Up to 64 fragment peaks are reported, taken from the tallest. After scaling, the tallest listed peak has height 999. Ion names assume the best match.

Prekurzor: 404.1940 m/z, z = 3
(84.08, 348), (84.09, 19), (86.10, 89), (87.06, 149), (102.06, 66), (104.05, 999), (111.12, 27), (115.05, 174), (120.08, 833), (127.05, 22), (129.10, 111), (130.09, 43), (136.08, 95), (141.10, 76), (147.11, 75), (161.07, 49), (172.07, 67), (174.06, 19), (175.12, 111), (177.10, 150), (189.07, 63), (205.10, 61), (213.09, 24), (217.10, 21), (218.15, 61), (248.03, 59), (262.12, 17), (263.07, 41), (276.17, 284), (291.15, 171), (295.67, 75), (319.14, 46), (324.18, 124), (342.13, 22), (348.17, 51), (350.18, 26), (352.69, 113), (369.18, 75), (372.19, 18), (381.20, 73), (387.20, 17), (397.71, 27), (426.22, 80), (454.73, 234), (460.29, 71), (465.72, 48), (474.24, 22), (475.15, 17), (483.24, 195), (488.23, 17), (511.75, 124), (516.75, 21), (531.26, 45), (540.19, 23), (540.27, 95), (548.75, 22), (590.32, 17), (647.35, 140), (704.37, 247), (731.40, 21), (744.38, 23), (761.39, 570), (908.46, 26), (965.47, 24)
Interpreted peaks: 87.06 -> internal GG-CO, 102.06 -> immonium E, 104.05 -> immonium M, 115.05 -> internal GG, 120.08 -> immonium F, 161.07 -> a2, 172.07 -> internal GGG, 175.12 -> y1, 177.10 -> internal GF-CO, 189.07 -> b2, 205.10 -> internal GF, 262.12 -> internal GGF, 276.17 -> y2, 319.14 -> internal GGGF, 324.18 -> y4^2+, 352.69 -> y5^2+, 372.19 -> internal K(gg)E, 381.20 -> y6^2+, 387.20 -> y3-H2O, 454.73 -> y7^2+, 474.24 -> y8-H2O^2+, 483.24 -> y8^2+, 511.75 -> y9^2+, 531.26 -> y10-H2O^2+, 540.27 -> y10^2+, 647.35 -> y4, 704.37 -> y5, 761.39 -> y6, 908.46 -> y7, 965.47 -> y8
ID: MGGGFGGK(gg)ETR
Posterior probability: 0.99
Other candidates: nothing close
Modified residues: a diglycine remnant of ubiquitin on K8
Monoisotopic mass: 1209.5561 Da
Precursor error: +3.4 ppm
Matched intensity: 73%
Backbone bonds with an ion: 9 of 10
Protein: Xanthine dehydrogenase/oxidase (Xdh, Q00519)
Position in protein: 797-807
Organism: Mus musculus
Measured neutral mass: 1209.560 Da

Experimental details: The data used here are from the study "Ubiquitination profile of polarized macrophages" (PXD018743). This sample is of Mus musculus origin. Protease used: trypsin. Fragmentation: HCD; instrument: Q Exactive.